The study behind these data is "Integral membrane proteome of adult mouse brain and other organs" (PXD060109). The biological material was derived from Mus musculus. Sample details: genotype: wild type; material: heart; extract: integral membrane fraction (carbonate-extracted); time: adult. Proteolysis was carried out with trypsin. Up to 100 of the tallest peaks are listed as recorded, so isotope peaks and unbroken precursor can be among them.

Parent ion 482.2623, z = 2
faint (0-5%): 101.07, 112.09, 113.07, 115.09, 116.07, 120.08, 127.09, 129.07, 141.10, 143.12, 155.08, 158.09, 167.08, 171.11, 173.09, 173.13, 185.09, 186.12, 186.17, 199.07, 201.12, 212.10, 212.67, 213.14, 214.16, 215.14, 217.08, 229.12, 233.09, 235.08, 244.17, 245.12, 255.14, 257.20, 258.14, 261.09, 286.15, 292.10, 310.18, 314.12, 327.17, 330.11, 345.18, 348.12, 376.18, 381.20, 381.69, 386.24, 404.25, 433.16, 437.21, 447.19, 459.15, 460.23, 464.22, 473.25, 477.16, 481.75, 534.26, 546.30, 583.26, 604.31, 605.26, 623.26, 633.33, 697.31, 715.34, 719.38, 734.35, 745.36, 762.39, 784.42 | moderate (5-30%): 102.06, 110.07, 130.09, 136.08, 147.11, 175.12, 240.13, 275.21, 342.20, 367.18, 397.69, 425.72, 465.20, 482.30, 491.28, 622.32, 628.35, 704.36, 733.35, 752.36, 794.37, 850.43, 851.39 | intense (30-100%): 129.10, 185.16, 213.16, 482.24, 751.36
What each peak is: y1+ +K at 147.11; y2+ +K at 275.21; y3+ +E at 404.25; y4+ +S at 491.28; y5+ +M at 622.32; y6+ +E at 751.36; y6++ at 376.18; y7+ +V at 850.43; y7++ at 425.72; b2+ +LV at 213.16; b3+ +E at 342.20; y1-H2O+ at 129.10; y1-NH3+ at 130.09; y2-H2O+ at 257.20; y3-H2O+ at 386.24; y5-H2O+ at 604.31; y6-H2O+ at 733.35; y6-H2O++ at 367.18; a2+ at 185.16; internal-SE-H2O at 199.07; internal-VE-CO at 201.12; internal-SE at 217.08; internal-VE at 229.12; internal-EM-CO at 233.09; internal-EK-H2O at 240.13; internal-EK at 258.14; internal-EM at 261.09; internal-SEK-H2O at 327.17; internal-EMS-H2O at 330.11; internal-SEK at 345.18; internal-EMS at 348.12; internal-EMSE at 477.16; imm E at 102.06; a2+ isotope at 186.17; b2+ isotope at 214.16; y6-H2O+ isotope at 734.35; y6+ isotope at 752.36
Interpretation: LVEMSEKK 99%
Chemical formula: C41H74N10O14S; Explained intensity: 62%; Backbone bonds with an ion: 7 of 7; Residues the ladder does not order: none